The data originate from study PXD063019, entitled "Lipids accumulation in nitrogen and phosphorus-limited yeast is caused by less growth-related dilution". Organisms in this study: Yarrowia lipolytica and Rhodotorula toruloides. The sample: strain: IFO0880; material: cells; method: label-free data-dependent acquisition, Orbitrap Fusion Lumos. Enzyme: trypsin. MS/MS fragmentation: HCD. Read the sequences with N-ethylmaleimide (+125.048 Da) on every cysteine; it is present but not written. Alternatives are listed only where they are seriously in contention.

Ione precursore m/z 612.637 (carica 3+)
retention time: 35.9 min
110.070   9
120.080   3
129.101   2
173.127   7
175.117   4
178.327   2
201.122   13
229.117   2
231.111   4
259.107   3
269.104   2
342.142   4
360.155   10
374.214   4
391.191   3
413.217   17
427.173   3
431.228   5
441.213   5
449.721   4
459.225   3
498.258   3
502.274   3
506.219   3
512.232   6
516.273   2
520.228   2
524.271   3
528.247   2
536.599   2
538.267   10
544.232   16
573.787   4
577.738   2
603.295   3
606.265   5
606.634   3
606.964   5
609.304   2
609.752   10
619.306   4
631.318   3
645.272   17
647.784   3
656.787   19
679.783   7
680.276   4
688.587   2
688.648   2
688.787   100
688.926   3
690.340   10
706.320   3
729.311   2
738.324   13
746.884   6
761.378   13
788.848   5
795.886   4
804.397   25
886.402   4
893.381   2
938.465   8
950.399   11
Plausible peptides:
1. DIDNNRPIHAALDSER	0.99
Monoisotopic mass: 1834.8922 Da; Matched intensity: 31%; Backbone bonds with an ion: 9 of 15; Neutral mass: 1834.889 Da; Residues the ladder does not order: D1-I2, N4-I8, S14-E15
Peak assignments: 110.070 (imm H) | 175.117 (y1) | 201.122 (a2) | 229.117 (b2) | 391.191 (y3) | 441.213 (y8-17(2+)) | 449.721 (y8(2+)) | 498.258 (y13(3+)) | 506.219 (y4) | 536.599 (y14(3+)) | 538.267 (b9(2+)) | 573.787 (b10(2+)) | 606.634 (p-18(3+)) | 606.964 (p-17(3+)) | 609.304 (b11(2+)) | 619.306 (y5) | 690.340 (y6) | 746.884 (y13(2+)) | 761.378 (y7) | 795.886 (y14-17(2+)) | 804.397 (y14(2+)) | 938.465 (b8)